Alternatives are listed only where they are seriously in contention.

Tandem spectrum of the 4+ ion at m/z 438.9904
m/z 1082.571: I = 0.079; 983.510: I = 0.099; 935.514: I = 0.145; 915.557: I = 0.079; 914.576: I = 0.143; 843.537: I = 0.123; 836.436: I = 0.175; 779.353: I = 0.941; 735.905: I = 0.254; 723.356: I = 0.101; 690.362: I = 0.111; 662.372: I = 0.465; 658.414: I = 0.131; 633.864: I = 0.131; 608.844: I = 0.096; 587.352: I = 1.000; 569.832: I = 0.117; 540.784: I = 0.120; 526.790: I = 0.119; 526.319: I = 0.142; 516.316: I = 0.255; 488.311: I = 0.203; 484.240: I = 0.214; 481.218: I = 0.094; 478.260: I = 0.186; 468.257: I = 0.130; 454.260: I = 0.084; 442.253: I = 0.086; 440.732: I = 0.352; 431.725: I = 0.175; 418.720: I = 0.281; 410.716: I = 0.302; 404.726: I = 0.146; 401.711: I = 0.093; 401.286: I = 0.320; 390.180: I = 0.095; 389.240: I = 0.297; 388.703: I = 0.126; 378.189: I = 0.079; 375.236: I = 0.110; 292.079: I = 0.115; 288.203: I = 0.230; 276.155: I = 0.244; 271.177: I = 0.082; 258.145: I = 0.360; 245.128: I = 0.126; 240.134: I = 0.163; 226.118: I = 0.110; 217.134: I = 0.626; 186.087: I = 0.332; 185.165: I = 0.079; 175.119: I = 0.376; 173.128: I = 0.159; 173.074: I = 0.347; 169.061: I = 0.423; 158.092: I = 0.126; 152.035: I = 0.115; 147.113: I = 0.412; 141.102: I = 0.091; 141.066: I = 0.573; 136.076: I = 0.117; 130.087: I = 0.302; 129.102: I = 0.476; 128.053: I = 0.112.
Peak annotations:
  129.10 y1-18
  130.09 y1-17
  147.11 y1
  158.09 a2
  169.06 b2-17
  186.09 b2
  258.15 y2-18
  276.16 y2
  389.24 y3
  488.31 y4
  526.32 y9^2+
  569.83 y10^2+
  633.86 y12^2+
  658.41 y6
  662.37 y13^2+
  735.91 y14^2+
  843.54 y7
  914.58 y8
Interpretation: ANPFGGASHAK(cam)GIVLEK
Probability: 0.70
Observed mass: 1751.932 Da

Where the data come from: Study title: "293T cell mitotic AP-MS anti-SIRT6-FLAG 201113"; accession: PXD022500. Biological source: Homo sapiens. The sample: strain: HEK293T; material: cells; treatment: paclitaxel (mitotic arrest); time: mitosis; medium: DMEM with 10% fetal bovine serum; extract: anti-FLAG immunoprecipitation, in-gel digest. The peptides come from proteins digested with trypsin. Spectra were acquired by HCD fragmentation; the instrument was Q Exactive HF.